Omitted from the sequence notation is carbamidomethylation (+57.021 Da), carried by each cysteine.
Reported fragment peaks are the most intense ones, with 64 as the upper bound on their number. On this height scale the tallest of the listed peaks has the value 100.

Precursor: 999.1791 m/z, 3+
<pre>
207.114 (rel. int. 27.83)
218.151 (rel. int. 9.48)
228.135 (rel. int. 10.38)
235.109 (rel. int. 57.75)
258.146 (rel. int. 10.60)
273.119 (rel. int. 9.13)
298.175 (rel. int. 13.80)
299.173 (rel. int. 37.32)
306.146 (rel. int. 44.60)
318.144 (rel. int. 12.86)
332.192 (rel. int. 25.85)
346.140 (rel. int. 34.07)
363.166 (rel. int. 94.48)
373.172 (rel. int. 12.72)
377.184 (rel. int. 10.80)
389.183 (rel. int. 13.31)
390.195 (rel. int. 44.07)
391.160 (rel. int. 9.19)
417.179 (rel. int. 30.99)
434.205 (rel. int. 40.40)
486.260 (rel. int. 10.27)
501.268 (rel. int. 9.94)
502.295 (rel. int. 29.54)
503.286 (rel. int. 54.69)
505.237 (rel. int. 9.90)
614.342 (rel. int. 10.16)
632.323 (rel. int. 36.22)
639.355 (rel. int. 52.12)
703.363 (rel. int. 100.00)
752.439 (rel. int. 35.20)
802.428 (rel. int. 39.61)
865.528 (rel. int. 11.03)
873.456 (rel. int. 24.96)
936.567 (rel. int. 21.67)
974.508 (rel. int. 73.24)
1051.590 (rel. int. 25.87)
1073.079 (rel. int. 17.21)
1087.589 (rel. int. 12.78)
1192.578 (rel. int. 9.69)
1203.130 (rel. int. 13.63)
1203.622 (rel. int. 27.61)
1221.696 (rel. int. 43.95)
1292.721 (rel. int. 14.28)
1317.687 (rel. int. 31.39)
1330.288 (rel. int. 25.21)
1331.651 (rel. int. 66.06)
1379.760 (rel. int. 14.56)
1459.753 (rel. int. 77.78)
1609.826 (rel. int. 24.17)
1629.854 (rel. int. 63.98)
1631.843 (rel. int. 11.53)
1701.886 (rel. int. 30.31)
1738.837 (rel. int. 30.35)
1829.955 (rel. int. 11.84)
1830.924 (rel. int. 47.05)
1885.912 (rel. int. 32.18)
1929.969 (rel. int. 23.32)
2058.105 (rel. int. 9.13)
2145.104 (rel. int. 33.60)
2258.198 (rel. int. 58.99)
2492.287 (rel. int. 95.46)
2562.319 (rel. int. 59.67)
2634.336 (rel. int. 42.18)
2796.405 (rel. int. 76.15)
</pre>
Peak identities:
390.195	y3
503.286	y4
632.323	y5
703.363	y6
802.428	y7
873.456	y8
974.508	y9
1087.589	y10
1331.651	y12
1459.753	y13
1629.854	y15
1829.955	y17
2562.319	y24
2796.405	y26
363.166	b3
434.205	b4
505.237	b5
258.146	y2-H2O
373.172	y3-NH3
486.260	y4-NH3
346.140	b3-NH3
417.179	b4-NH3
228.135	int(QV)
Rank 1: AQYAASFLSQVEAGIKDEITAVAELNEK
Conf.: secure, 99%
Elemental formula: C132H211N33O46; Calculated mass: 2994.5186 Da; Precursor mass error: -1.0 ppm; Explained intensity: 47%; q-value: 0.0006; Protein match: Translin (BJF96_g2615, A0AA44WNB0); Residues: 66-93; Taxon: Verticillium dahliae; Order not shown by the fragments: A1-Q2, S6-V11, E12-A13, G14-I15, D17-E18, N26-K28

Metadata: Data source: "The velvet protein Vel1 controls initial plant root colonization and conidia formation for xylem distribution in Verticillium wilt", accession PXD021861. Species of origin: Verticillium dahliae JR2. Experimental condition: strain: JR2; material: mycelium; medium: potato dextrose medium; time: 72 h growth; extract: GFP-Trap affinity pull-down. Peptides were produced with trypsin as the protease. The experiment used Q Exactive HF as its mass spectrometer. Note that fragments of known charge are reported as if singly charged.